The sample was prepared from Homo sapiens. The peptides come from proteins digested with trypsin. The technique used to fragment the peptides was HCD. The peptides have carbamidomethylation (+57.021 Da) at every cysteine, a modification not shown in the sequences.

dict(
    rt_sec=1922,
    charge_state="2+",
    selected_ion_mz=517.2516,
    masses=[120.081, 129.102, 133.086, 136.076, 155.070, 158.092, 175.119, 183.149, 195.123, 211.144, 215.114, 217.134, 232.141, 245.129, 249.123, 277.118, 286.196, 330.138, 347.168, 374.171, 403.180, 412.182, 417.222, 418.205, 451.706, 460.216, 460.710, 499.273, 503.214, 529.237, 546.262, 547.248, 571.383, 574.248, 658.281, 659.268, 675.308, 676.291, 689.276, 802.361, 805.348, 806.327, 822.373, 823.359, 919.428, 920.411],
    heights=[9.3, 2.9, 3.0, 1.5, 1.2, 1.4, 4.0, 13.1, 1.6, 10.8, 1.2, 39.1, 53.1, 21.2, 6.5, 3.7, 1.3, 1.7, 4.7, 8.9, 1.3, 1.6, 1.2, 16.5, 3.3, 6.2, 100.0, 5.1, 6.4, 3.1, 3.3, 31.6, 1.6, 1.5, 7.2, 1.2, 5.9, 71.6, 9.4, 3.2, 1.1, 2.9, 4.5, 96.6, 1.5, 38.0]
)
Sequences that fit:
1) IPFEEAN[+0.9840]GR [99%]
Calculated monoisotopic mass: 1032.4876 Da
Error: +1.0 ppm
Matched intensity: 93%
Cleavages seen: 8 of 8
Protein: Sentrin-specific protease 6 (SENP6, Q9GZR1)
Location: 583-591
Species: Homo sapiens
Measured neutral mass: 1032.489 Da
Residues whose order the peaks leave open: none
Annotated peaks: 120.081 immonium F; 158.092 y1-NH3; 175.119 y1; 183.149 a2; 211.144 b2; 215.114 y2-NH3; 217.134 internal-PF-CO; 232.141 y2; 245.129 internal-PF; 249.123 internal-FE-CO; 277.118 internal-FE; 330.138 y3-NH3; 347.168 y3; 374.171 internal-PFE; 403.180 y7-H2O 2+; 412.182 y7 2+; 418.205 y4; 451.706 y8-H2O 2+; 460.710 y8 2+; 503.214 internal-PFEE; 529.237 y5-H2O; 547.248 y5; 574.248 internal-PFEEA; 658.281 y6-H2O; 659.268 y6-NH3; 676.291 y6; 689.276 internal-PFEEAN[+0.9840]; 802.361 b7; 805.348 y7-H2O; 806.327 y7-NH3; 823.359 y7; 920.411 y8